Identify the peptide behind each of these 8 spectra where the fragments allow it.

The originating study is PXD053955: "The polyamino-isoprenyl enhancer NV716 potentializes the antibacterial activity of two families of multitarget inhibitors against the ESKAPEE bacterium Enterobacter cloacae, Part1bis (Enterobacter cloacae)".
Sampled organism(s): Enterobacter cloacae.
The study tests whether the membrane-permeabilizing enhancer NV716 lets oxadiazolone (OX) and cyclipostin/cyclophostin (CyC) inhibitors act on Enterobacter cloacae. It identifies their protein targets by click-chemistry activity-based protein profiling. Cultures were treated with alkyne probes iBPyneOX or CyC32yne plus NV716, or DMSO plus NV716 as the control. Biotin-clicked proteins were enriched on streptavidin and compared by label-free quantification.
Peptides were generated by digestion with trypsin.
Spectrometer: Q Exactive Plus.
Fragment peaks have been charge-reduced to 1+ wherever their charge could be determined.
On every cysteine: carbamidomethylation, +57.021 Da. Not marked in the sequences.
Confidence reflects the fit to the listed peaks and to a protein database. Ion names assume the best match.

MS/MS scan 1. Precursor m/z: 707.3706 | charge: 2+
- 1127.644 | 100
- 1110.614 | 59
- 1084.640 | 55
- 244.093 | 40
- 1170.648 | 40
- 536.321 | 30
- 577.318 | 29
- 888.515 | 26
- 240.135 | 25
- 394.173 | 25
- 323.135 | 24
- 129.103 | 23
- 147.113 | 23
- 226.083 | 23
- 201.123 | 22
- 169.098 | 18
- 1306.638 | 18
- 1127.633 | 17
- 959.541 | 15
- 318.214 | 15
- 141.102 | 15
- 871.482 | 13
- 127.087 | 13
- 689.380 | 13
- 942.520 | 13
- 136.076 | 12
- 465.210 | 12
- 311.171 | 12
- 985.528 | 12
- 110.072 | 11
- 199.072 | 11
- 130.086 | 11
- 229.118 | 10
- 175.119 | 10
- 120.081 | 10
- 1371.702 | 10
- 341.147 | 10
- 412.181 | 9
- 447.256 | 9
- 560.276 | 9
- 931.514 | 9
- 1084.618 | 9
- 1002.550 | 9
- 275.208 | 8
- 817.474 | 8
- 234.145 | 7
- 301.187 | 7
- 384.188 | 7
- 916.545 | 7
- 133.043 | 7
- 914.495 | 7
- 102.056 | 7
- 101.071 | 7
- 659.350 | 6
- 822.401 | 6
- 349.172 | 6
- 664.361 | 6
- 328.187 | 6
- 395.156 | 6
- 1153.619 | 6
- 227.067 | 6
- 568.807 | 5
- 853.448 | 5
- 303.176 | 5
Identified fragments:
mz,ion
147.113,y1
318.214,y2
1170.648,y10
244.093,b2
341.147,b3
129.103,y1-H2O
130.086,y1-NH3
301.187,y2-NH3
942.520,y8-NH3
1153.619,y10-NH3
577.318,y10-NH3++
226.083,b2-H2O
227.067,b2-NH3
323.135,b3-H2O
101.071,imm(Q)
102.056,imm(E)
Possible identities:
  DQPNLNEATIK[+43.0058]K 40%
  something unlisted 60%

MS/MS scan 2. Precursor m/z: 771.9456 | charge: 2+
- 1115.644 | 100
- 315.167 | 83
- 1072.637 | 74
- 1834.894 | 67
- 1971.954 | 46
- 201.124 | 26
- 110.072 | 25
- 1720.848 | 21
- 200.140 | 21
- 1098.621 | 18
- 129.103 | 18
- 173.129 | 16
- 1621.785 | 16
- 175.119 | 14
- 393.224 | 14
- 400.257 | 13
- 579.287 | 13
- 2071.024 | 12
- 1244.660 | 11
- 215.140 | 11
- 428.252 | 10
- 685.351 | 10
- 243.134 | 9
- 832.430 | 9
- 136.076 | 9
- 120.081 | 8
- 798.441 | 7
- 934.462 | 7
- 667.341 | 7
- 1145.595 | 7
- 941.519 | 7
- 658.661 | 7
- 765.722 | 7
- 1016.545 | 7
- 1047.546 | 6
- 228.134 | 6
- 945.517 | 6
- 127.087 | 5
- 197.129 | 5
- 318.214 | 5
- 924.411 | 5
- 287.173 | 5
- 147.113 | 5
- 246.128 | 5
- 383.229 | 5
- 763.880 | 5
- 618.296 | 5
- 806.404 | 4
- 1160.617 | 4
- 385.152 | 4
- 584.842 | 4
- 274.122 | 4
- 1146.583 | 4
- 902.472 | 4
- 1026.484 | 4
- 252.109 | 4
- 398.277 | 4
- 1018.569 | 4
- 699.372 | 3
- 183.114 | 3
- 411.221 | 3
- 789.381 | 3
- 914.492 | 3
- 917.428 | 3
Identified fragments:
mz,ion
147.113,y1
318.214,y2
1115.644,y11
201.124,b2
315.167,b3
428.252,b4
699.372,b7
129.103,y1-H2O
1098.621,y11-NH3
183.114,b2-H2O
411.221,b4-NH3
173.129,a2
287.173,a3
400.257,a4
398.277,LIK[+43.0058] internal
Possible identities:
  SLNIPSSGAATLIK[+43.0058]K 90%
Calculated monoisotopic mass: 1541.8777 Da; Precursor mass error: -0.7 ppm; Stretches of unproven order: S1-L2, P5-S7, G8-I13

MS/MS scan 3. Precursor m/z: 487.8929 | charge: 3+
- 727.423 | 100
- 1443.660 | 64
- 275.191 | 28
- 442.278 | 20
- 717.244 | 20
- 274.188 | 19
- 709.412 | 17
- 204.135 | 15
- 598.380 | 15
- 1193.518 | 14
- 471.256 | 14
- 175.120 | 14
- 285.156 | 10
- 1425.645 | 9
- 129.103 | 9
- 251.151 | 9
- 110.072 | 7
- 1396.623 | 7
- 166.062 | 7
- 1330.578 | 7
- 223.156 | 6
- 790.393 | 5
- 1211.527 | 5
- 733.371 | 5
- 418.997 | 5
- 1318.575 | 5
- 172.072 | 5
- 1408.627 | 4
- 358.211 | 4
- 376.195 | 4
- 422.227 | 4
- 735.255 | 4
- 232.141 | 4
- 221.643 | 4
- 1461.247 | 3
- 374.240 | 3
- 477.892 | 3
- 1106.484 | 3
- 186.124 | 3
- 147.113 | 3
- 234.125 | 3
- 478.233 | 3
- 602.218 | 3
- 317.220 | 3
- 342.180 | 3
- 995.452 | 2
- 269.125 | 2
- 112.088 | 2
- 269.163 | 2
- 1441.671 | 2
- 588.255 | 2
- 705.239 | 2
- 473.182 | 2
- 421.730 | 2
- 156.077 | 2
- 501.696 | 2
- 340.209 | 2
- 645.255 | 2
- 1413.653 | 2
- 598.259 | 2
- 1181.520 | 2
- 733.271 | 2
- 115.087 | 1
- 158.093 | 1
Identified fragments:
mz,ion
175.120,y1
232.141,y2
442.278,y4
221.643,y4++
598.380,y5
727.423,y6
421.730,y7++
995.452,y8
1211.527,y10
251.151,b2
735.255,b6
158.093,y1-NH3
709.412,y6-H2O
1106.484,y9-H2O
1193.518,y10-H2O
1330.578,y11-H2O
602.218,b5-H2O
717.244,b6-H2O
501.696,b8-H2O++
223.156,a2
110.072,imm(H)
112.088,imm(R-NH3)
Possible identities:
  IHSEEDERPIGR with an aluminium ion in place of three protons (+23.958 Da) (unlocalised) 90%

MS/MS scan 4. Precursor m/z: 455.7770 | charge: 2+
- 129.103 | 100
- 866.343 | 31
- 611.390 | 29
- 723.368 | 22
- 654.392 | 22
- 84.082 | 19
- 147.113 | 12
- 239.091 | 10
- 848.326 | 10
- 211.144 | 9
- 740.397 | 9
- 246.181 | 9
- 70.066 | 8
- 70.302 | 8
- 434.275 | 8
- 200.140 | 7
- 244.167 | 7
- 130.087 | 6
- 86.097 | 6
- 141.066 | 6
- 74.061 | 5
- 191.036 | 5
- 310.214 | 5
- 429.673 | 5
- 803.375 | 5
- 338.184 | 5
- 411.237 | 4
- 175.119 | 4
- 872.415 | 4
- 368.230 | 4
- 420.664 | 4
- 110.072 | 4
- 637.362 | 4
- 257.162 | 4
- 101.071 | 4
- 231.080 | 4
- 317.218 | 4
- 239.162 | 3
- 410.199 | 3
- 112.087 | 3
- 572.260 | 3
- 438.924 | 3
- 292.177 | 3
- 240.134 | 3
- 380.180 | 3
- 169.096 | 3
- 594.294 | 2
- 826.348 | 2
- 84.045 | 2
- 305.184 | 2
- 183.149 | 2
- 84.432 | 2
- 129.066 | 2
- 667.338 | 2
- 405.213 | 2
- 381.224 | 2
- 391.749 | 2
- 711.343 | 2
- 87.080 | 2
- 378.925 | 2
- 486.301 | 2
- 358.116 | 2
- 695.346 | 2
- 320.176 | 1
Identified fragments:
mz,ion
147.113,y1
244.167,y2
486.301,y4
654.392,y6
391.749,y7++
129.066,b2
257.162,b3
129.103,y1-H2O
130.087,y1-NH3
240.134,b3-NH3
169.096,b4-NH3++
101.071,a2
70.066,imm(P)
84.082,imm(K-NH3)
Possible identities:
  GAKPAAK[+43.0058]PK 85%
  something unlisted 15%
Calculated monoisotopic mass: 909.5396 Da; Precursor mass error: -0.2 ppm; Stretches of unproven order: G1-A2, P4-A5, A6-K7

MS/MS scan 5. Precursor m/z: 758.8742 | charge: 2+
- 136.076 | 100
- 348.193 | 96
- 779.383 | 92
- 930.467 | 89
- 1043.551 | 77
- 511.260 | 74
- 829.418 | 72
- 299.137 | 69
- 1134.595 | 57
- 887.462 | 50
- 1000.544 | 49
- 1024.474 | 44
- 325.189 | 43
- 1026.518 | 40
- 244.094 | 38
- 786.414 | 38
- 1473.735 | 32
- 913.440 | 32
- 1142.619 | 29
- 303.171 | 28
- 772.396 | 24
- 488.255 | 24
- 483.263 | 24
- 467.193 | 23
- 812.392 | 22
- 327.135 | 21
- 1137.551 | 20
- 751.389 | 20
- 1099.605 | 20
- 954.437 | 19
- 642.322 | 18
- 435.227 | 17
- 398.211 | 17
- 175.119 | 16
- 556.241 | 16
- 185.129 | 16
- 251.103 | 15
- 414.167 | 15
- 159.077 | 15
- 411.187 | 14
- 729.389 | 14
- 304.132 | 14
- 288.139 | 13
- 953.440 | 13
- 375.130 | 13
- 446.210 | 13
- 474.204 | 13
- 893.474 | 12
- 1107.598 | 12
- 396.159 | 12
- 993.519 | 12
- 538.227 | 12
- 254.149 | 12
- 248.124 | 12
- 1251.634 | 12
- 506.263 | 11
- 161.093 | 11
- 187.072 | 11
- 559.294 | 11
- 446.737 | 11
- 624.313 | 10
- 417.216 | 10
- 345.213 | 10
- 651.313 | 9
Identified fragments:
mz,ion
175.119,y1
772.396,y6
829.418,y7
930.467,y8
1043.551,y9
1142.619,y10
187.072,b2
244.094,b3
375.130,b4
474.204,b5
812.392,y7-NH3
913.440,y8-NH3
1026.518,y9-NH3
159.077,a2
446.210,a5
288.139,GMV internal
Possible identities:
  GEGMVLTGPK[+43.0058]EAER 90%
Calculated monoisotopic mass: 1515.7351 Da; Precursor mass error: -0.9 ppm; Stretches of unproven order: G1-E2, P9-E13

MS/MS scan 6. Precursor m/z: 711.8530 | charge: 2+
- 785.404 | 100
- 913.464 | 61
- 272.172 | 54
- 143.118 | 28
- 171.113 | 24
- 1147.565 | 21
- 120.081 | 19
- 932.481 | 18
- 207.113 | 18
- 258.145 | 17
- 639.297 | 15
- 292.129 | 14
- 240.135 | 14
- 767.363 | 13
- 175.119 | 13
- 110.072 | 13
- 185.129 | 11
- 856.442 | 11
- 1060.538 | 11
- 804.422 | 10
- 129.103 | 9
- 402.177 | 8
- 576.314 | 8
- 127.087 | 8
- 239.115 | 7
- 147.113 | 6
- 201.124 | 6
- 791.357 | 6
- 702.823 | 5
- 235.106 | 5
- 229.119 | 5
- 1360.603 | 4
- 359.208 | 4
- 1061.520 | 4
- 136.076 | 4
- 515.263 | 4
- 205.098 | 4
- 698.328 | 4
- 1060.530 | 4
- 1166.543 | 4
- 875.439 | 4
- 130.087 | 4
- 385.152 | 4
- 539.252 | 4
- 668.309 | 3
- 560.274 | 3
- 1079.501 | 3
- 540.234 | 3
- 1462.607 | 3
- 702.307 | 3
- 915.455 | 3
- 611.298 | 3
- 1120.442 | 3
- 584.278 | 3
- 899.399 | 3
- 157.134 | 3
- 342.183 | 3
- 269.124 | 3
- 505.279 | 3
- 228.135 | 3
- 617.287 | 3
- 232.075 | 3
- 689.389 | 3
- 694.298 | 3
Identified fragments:
mz,ion
175.119,y1
576.314,y5
689.389,y6
804.422,y7
932.481,y9
1079.501,y10
1166.543,y11
185.129,b2
915.455,y9-NH3
1061.520,y10-H2O
157.134,a2
Possible identities:
  LAASM[+15.9949]GADLTVNSR isolated at M+1 85%
  something unlisted 15%
Calculated monoisotopic mass: 1420.6980 Da; Stretches of unproven order: L1-A2, G6-A7, T10-S13

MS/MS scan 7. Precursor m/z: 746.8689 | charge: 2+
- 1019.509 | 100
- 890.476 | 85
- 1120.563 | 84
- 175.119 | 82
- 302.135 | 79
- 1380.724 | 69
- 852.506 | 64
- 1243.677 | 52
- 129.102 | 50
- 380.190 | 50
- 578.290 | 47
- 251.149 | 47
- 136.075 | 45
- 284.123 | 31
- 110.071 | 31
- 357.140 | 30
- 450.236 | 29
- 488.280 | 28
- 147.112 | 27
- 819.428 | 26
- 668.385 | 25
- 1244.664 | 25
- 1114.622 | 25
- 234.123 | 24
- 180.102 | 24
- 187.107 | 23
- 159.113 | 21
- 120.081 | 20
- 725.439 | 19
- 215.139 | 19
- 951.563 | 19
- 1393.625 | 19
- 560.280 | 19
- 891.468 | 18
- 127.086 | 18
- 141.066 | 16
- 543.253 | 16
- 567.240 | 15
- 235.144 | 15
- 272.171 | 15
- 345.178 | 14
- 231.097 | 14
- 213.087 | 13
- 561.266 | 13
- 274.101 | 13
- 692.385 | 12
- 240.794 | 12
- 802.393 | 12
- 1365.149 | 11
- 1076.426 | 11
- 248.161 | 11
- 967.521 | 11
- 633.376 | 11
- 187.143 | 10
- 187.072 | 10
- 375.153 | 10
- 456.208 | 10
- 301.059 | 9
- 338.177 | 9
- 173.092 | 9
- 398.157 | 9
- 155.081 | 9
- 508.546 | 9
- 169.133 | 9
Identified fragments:
mz,ion
147.112,y1
248.161,y2
450.236,y4
578.290,y5
819.428,y7
890.476,y8
1019.509,y9
1120.563,y10
187.107,b2
302.135,b3
129.102,y1-H2O
560.280,y5-H2O
561.266,y5-NH3
284.123,b3-H2O
456.208,b5-H2O
159.113,a2
274.101,SDA internal
Possible identities:
  VSDATEAQIQMATK 99%
Calculated monoisotopic mass: 1491.7239 Da; Precursor mass error: -0.4 ppm; Stretches of unproven order: V1-S2, Q8-I9, M11-A12

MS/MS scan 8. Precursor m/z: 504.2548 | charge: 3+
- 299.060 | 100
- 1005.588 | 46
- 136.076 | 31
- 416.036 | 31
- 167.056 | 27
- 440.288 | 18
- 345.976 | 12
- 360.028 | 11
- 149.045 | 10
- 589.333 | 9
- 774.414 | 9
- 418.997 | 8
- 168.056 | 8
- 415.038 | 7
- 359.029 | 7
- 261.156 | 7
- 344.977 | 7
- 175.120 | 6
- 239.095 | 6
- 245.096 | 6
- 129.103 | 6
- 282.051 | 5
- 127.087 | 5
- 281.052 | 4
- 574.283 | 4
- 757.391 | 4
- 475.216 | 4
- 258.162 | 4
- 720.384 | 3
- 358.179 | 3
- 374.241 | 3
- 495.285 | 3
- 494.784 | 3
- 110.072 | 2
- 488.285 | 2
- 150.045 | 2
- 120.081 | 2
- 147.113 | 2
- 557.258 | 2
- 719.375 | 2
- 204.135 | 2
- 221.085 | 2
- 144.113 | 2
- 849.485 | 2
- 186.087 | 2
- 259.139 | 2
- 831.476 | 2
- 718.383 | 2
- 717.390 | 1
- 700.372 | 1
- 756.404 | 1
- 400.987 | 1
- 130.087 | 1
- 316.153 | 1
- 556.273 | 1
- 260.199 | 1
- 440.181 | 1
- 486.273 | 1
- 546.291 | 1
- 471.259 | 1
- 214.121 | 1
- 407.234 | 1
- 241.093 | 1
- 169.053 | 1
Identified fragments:
mz,ion
147.113,y1
204.135,y2
261.156,y3
374.241,y4
488.285,y5
589.333,y6
717.390,y7
774.414,y8
259.139,b2
475.216,b4
574.283,b5
129.103,y1-H2O
130.087,y1-NH3
471.259,y5-NH3
756.404,y8-H2O
757.391,y8-NH3
556.273,b5-H2O
557.258,b5-NH3
144.113,a1
546.291,a5
136.076,imm(Y)
Possible identities:
  K[+43.0058]SSEVYGQTNIGGK 80%
  [+43.0058]-KSSEVYGQTNIGGK 10%
The site of the modification is ambiguous.